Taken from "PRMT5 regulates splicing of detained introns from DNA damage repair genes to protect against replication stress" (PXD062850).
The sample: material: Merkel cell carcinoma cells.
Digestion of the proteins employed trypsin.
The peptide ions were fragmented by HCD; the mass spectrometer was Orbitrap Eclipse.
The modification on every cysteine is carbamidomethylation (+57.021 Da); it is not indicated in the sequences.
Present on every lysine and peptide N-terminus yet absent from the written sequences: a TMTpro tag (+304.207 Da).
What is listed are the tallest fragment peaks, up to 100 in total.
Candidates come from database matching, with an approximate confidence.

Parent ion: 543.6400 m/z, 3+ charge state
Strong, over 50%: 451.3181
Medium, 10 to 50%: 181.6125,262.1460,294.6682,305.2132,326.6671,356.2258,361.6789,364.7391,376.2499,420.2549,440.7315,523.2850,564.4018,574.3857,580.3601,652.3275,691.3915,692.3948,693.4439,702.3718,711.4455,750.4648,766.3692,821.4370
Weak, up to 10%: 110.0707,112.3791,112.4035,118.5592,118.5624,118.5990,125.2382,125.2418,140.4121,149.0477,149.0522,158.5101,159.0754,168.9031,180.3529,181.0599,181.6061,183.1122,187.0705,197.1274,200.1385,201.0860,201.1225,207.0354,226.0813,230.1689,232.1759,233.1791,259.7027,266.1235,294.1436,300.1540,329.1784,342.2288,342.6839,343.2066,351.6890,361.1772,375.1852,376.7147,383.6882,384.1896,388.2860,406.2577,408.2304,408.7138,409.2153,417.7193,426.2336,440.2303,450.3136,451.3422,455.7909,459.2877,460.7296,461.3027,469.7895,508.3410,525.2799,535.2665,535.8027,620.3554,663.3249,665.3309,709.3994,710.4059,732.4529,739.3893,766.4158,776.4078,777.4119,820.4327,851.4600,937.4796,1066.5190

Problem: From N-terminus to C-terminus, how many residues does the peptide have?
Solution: 9 amino acid residues.

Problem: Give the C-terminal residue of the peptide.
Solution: K, that is, lysine.

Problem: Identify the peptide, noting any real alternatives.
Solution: AM(ox)ENIGELK (0.99)

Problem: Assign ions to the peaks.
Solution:
- 300.1540: internal-IGE
- 305.2132: intact tag
- 376.2499: b1
- 451.3181: y1
- 459.2877: b2-CH4SO
- 523.2850: b2
- 564.4018: y2
- 652.3275: b3
- 693.4439: y3
- 702.3718: b4-CH4SO
- 732.4529: y4-H2O
- 750.4648: y4
- 766.3692: b4

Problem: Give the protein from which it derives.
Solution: Probable ATP-dependent RNA helicase DDX46 (DDX46, Q7L014), residues 178 to 186.